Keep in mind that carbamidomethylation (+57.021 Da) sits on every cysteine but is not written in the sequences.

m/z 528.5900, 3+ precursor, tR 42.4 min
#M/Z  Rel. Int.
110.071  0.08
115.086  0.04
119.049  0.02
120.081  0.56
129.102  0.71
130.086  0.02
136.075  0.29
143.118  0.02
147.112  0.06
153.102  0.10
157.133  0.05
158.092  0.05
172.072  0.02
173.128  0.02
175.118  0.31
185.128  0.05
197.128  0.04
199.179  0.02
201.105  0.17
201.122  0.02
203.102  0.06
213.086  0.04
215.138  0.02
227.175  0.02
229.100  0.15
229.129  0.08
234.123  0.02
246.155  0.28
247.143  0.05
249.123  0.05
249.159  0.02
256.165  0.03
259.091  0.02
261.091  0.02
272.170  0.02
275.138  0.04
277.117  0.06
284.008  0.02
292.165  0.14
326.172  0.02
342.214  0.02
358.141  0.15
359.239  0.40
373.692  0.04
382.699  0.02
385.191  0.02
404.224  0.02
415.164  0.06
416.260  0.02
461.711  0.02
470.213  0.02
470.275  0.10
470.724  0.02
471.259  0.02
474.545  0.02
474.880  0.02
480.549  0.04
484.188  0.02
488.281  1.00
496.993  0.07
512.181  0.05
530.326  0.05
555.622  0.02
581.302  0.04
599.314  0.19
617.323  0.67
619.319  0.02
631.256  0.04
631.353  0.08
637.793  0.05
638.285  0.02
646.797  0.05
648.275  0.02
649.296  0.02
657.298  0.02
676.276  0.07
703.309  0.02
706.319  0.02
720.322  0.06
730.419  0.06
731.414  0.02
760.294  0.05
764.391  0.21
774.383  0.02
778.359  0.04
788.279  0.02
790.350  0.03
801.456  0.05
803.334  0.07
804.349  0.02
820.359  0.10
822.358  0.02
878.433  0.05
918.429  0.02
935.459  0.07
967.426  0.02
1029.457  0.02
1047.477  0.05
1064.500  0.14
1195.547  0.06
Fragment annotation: 175.118: y1+, 246.155: y2+, 359.239: y3+, 488.281: y4+, 617.323: y5+, 764.391: y6+, 382.699: y6++, 878.433: y7+, 935.459: y8+, 1064.500: y9+, 1195.547: y10+, 646.797: y11++, 292.165: b2+, 649.296: b5+, 706.319: b6+, 820.359: b7+, 967.426: b8+, 158.092: y1-NH3+, 229.129: y2-NH3+, 342.214: y3-NH3+, 470.275: y4-H2O+, 471.259: y4-NH3+, 599.314: y5-H2O+, 373.692: y6-H2O++, 918.429: y8-NH3+, 1047.477: y9-NH3+, 637.793: y11-H2O++, 638.285: y11-NH3++, 275.138: b2-NH3+, 803.334: b7-NH3+, 157.133: int. IA-CO, 172.072: int. GN, 185.128: int. IA, 201.105: int. PM-CO, 229.100: int. PM, 249.123: int. FE-CO, 259.091: int. EE, 261.091: int. ME, 277.117: int. FE, 358.141: int. PME, 415.164: int. PMEG, 676.276: int. PMEGNF, 120.081: imm(F), 136.075: imm(Y)
Match: YKPMEGNFEEIAR - 0.98
Explained intensity: 70%
Cleavages seen: 11 of 12
From protein: DNA damage-binding protein 1 (DDB1, Q16531)
Position in protein: 935-947
Species: Homo sapiens
Neutral mass: 1582.748 Da

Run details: The sample is from Homo sapiens. Precursors were fragmented using HCD.